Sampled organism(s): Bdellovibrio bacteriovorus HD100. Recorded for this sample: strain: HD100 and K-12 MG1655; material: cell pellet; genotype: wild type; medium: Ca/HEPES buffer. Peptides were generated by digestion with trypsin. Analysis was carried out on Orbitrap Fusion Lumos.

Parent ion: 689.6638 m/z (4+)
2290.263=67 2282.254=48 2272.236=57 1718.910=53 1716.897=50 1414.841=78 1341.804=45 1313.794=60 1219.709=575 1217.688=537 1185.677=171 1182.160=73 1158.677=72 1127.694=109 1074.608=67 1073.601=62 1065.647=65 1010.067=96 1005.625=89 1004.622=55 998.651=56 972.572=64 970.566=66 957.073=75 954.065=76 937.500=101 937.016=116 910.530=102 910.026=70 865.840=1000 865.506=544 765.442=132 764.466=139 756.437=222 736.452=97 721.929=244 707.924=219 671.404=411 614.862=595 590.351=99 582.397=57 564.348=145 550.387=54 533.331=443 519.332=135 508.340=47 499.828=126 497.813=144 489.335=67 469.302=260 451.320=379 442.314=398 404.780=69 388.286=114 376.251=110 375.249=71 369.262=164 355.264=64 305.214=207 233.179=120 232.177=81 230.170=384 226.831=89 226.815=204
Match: (+304.21)-K(+304.21)AEGAYLTSVEDK(+304.21)K(+304.21)
Match confidence: confident
Not ruled out: none in contention
Chemical formula: C99[13C]28H211N21[15N]8O36 | Precursor mass error: -0.5 ppm | Matched intensity: 47% | Bonds covered: 13 of 13 | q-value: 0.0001 | Measured neutral mass: 2754.626 Da | Order not shown by the fragments: none
Peaks accounted for: 305.214 whole tag, 369.262 b1++, 404.780 b2++, 442.314 y2++, 451.320 y1, 469.302 b3++, 497.813 b4++, 499.828 y3++, 533.331 b5++, 564.348 y4++, 614.862 b6++, 671.404 b7++, 707.924 y7++, 721.929 b8++, 756.437 b9-H2O++, 764.466 y8++, 765.442 b9++, 910.026 y11++, 910.530 y11++ 13C, 937.016 b12++, 998.651 y3, 1010.067 y13++, 1065.647 b5, 1127.694 y4, 1313.794 y6, 1341.804 b7, 1414.841 y7